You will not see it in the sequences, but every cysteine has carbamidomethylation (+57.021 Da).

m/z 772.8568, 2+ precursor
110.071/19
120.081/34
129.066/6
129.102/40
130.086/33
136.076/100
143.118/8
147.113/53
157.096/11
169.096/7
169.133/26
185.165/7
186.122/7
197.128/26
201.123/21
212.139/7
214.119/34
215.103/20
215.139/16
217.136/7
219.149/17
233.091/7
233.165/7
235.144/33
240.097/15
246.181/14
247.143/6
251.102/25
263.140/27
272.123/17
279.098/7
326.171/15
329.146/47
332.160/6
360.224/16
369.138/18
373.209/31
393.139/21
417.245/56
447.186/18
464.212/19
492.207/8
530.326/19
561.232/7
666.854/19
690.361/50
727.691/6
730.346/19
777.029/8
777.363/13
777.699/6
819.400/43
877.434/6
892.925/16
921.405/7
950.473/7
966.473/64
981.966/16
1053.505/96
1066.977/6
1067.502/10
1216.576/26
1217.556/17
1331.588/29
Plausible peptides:
1. GGVDYSFECIGNVK [0.99]
Calculated mass: 1543.6977 Da; Precursor error: +0.9 ppm; Bonds covered: 11 of 13; From protein: Alcohol dehydrogenase class-3 (ADH5, P11766); Position in protein: 260-273; Organism: Homo sapiens; Neutral mass: 1543.699 Da; Order taken from the database: G1-V3
Peak annotations:
* 147.113 = y1
* 246.181 = y2
* 360.224 = y3
* 417.245 = y4
* 530.326 = y5
* 690.361 = y6
* 819.400 = y7
* 966.473 = y8
* 1053.505 = y9
* 1216.576 = y10
* 1331.588 = y11
* 214.119 = b3
* 329.146 = b4
* 492.207 = b5
* 129.102 = y1-H2O
* 130.086 = y1-NH3
* 561.232 = b6-H2O
* 186.122 = a3
* 464.212 = a5
* 157.096 = internal GV
* 215.103 = internal VD
* 233.091 = internal YS-H2O
* 251.102 = internal YS
* 272.123 = internal GVD
* 279.098 = internal DY
* 120.081 = imm(F)
* 136.076 = imm(Y)

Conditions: Species: Homo sapiens. Sample details: material: colorectal tissue, microdissected cells (FFPE); clinical group: adenoma. Fragmented using HCD.